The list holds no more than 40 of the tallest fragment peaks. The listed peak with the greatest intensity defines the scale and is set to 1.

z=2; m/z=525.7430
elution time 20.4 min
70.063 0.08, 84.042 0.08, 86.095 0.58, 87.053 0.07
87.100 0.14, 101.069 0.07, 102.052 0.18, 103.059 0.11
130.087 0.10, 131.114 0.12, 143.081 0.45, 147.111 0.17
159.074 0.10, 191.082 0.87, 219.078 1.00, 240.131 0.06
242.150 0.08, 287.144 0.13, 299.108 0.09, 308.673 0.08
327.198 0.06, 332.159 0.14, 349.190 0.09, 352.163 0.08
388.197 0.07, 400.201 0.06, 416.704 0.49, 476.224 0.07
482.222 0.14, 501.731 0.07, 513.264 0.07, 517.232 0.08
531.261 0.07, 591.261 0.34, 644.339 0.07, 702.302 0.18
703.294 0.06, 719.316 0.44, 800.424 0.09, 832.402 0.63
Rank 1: SMIQDAEEK (0.98)
Modified residues: none; Formula: C42H71N11O18S; Theoretical neutral mass: 1049.4699 Da; Matched intensity: 70%; Neutral mass: 1049.471 Da
Fragment assignments: 86.10 -> Imm-L/I, 87.10 -> Imm-L/I 13C, 101.07 -> Imm-Q, 130.09 -> y(1)-NH3, 147.11 -> y(1), 191.08 -> a(2), 219.08 -> b(2), 242.15 -> int(IQ), 332.16 -> b(3), 416.70 -> y(7)^2, 476.22 -> y(4), 482.22 -> y(8)^2, 517.23 -> p-NH3^2, 591.26 -> y(5), 702.30 -> y(6)-NH3, 719.32 -> y(6), 832.40 -> y(7)

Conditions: The sample was prepared from Morus alba. Conditions of this sample: material: suspension culture cells; extract: total protein, phenol extraction, tryptic digest. The peptides come from proteins digested with trypsin. Which instrument and fragmentation? 6550 iFunnel Q-TOF LC/MS and CID.